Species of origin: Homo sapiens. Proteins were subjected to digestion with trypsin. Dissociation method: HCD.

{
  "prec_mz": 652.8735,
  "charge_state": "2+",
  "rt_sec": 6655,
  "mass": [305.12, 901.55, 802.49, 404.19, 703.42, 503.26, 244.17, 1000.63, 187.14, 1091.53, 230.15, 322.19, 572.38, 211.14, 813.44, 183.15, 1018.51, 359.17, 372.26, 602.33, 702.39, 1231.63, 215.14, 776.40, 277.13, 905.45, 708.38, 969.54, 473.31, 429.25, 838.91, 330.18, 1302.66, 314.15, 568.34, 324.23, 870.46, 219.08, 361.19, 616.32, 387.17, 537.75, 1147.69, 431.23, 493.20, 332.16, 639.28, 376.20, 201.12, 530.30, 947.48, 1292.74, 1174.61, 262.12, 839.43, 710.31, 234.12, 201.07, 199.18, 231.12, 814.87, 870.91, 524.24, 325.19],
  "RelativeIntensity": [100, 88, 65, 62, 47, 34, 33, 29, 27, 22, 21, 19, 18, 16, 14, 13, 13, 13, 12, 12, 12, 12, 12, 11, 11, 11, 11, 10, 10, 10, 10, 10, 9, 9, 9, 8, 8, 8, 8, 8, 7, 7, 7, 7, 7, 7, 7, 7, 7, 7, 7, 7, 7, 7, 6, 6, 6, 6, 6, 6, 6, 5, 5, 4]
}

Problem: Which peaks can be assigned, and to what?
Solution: 244.17 y2 +PK, 372.26 y3 +K, 473.31 y4 +T, 572.38 y5 +V, 703.42 y6 +M, 802.49 y7 +V, 901.55 y8 +V, 1000.63 y9 +V, 1147.69 y10 +F, 305.12 b2 +[+43.0058]-NF, 404.19 b3 +V, 503.26 b4 +V, 602.33 b5 +V, 387.17 b3-NH3, 277.13 a2, 376.20 a3, 201.12 VT internal, 230.15 TK internal, 231.12 VM internal, 314.15 MVT-H2O internal, 330.18 VVM internal, 332.16 MVT internal, 429.25 VVVM internal, 431.23 VMVT internal

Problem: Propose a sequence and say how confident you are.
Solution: [+43.0058]-NFVVVMVTKPK (very high, 99%)

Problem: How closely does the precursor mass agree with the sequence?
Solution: Theory gives m/z 652.8734; the error is then +0.2 ppm.

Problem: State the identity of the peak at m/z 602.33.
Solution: Peak m/z 602.33 -> b5: the first 5 residues (NFVVV), charge 1+.